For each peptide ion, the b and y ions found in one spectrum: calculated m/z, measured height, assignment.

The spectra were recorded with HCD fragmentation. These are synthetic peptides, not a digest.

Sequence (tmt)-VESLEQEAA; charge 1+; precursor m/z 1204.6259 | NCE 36
peak 329.239 / 71 [b(1)]
peak 458.281 / 88 [b(2)]
peak 545.313 / 100 [b(3)]
peak 658.397 / 44 [b(4)]
peak 787.440 / 42 [b(5)]
peak 915.498 / 16 [b(6)]
peak 1044.541 / 7 [b(7)]

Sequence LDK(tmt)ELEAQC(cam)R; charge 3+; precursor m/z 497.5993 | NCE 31
peak 175.119 / 8 [y(1)]
peak 229.118 / 16 [b(2)]
peak 267.626 / 1 [y(4)(2+)]
peak 293.692 / 17 [b(3)(2+)]
peak 335.150 / 7 [y(2)]
peak 358.213 / 12 [b(4)(2+)]
peak 388.690 / 1 [y(6)(2+)]
peak 414.755 / 2 [b(5)(2+)]
peak 463.208 / 13 [y(3)]
peak 479.276 / 1 [b(6)(2+)]
peak 534.245 / 56 [y(4)]
peak 586.376 / 20 [b(3)]
peak 631.840 / 26 [y(8)(2+)]
peak 663.288 / 100 [y(5)]
peak 689.353 / 22 [y(9)(2+)]
peak 715.419 / 40 [b(4)]
peak 776.372 / 24 [y(6)]
peak 828.503 / 3 [b(5)]
peak 905.415 / 6 [y(7)]
peak 957.545 / 1 [b(6)]

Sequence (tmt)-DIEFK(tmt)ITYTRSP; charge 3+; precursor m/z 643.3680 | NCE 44
peak 116.071 / 35 [y(1)]
peak 203.103 / 25 [y(2)]
peak 345.197 / 100 [b(1)]
peak 359.204 / 9 [y(3)]
peak 458.281 / 31 [b(2)]
peak 460.251 / 11 [y(4)]
peak 546.329 / 60 [b(5)(2+)]
peak 587.324 / 48 [b(3)]
peak 597.856 / 7 [y(8)(2+)]
peak 602.871 / 28 [b(6)(2+)]
peak 623.315 / 10 [y(5)]
peak 653.395 / 32 [b(7)(2+)]
peak 671.390 / 6 [y(9)(2+)]
peak 724.362 / 16 [y(6)]
peak 734.392 / 13 [b(4)]
peak 734.926 / 11 [b(8)(2+)]
peak 735.911 / 12 [y(10)(2+)]
peak 785.450 / 13 [b(9)(2+)]
peak 792.453 / 12 [y(11)(2+)]
peak 837.446 / 21 [y(7)]
peak 863.501 / 3 [b(10)(2+)]

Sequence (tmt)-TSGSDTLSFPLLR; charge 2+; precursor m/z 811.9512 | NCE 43
peak 175.119 / 88 [y(1)]
peak 288.203 / 10 [y(2)]
peak 331.218 / 37 [b(1)]
peak 418.250 / 16 [b(2)]
peak 475.271 / 12 [b(3)]
peak 498.340 / 45 [y(4)]
peak 562.303 / 13 [b(4)]
peak 645.408 / 24 [y(5)]
peak 677.330 / 86 [b(5)]
peak 732.440 / 14 [y(6)]
peak 778.378 / 54 [b(6)]
peak 845.524 / 10 [y(7)]
peak 891.462 / 35 [b(7)]
peak 946.572 / 100 [y(8)]
peak 978.494 / 48 [b(8)]
peak 1125.562 / 21 [b(9)]
peak 1148.631 / 6 [y(10)]
peak 1205.652 / 13 [y(11)]
peak 1292.684 / 30 [y(12)]
peak 1448.783 / 12 [b(12)]